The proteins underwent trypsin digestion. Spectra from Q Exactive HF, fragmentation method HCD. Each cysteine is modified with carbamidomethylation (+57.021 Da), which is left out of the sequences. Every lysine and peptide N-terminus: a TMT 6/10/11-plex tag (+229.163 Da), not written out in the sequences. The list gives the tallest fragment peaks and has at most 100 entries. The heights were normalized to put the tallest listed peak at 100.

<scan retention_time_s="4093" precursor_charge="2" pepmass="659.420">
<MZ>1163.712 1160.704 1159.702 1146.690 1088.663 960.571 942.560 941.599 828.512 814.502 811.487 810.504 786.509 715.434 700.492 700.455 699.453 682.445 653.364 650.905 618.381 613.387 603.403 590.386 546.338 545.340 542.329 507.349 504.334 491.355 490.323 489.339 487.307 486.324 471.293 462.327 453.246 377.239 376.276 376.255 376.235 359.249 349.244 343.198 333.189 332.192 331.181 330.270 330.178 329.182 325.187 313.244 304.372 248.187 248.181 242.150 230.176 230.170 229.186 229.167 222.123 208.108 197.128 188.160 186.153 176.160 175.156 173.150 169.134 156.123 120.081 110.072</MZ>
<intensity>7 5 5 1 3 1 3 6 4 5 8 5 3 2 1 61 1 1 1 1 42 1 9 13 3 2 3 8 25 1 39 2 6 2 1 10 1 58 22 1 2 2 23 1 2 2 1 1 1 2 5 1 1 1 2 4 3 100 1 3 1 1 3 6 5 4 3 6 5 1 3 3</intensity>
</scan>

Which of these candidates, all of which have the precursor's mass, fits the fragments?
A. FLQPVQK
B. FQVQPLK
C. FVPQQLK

A (FLQPVQK). b and y ions that find a matching peak: 12 for A, 5 for B and 5 for C.

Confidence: confident, 99%
Fragment ions: y1+ at 376.276 | y2+ at 504.334 | y3+ at 603.403 | y4+ at 700.455 | y5+ at 828.512 | y6+ at 941.599 | b1+ at 377.239 | b2+ at 490.323 | b3+ at 618.381 | b4+ at 715.434 | b5+ at 814.502 | b6+ at 942.560 | y1-NH3+ at 359.249 | y2-H2O+ at 486.324 | y2-NH3+ at 487.307 | y4-H2O+ at 682.445 | y5-NH3+ at 811.487 | a1+ at 349.244 | a2+ at 462.327 | a3+ at 590.386 | a5+ at 786.509 | precursor-NH3++ at 650.905 | internal PV-CO at 169.134 | internal PV at 197.128 | internal LQ at 242.150 | internal QPV at 325.187 | internal QPVQ at 453.246 | F immonium at 120.081 | intact tag at 230.170